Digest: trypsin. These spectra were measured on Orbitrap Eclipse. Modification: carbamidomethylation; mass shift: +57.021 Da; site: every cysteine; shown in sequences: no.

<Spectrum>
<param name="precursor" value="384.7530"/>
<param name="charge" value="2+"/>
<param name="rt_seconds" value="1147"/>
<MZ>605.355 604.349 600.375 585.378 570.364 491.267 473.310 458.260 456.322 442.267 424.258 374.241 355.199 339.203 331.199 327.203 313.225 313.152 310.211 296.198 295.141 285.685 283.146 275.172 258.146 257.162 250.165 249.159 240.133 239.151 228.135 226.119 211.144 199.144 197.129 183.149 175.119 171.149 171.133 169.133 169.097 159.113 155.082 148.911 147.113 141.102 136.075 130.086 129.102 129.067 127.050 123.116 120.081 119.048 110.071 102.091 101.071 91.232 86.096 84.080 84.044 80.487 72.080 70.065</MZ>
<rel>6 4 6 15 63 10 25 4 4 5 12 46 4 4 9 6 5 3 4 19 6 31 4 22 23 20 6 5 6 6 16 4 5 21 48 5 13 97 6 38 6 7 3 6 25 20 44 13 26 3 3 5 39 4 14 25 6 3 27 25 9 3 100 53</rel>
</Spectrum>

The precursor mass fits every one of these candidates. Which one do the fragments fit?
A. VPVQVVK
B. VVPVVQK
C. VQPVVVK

Candidate B. b and y ions matched to peaks: 5 for A, 8 for B and 3 for C.

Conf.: 98%
Fragment assignments:
m/z 147.113: y1
m/z 275.172: y2
m/z 374.241: y3
m/z 473.310: y4
m/z 570.364: y5
m/z 285.685: y5(2+)
m/z 199.144: b2
m/z 296.198: b3
m/z 129.102: y1-H2O
m/z 130.086: y1-NH3
m/z 257.162: y2-H2O
m/z 258.146: y2-NH3
m/z 171.149: a2
m/z 169.133: int(VP-CO)
m/z 197.129: int(VP)
m/z 228.135: int(VQ)
m/z 327.203: int(VVQ)
m/z 424.258: int(PVVQ)
m/z 70.065: immonium P
m/z 72.080: immonium V
m/z 84.044: immonium Q-NH3
m/z 84.080: immonium K-NH3
m/z 101.071: immonium Q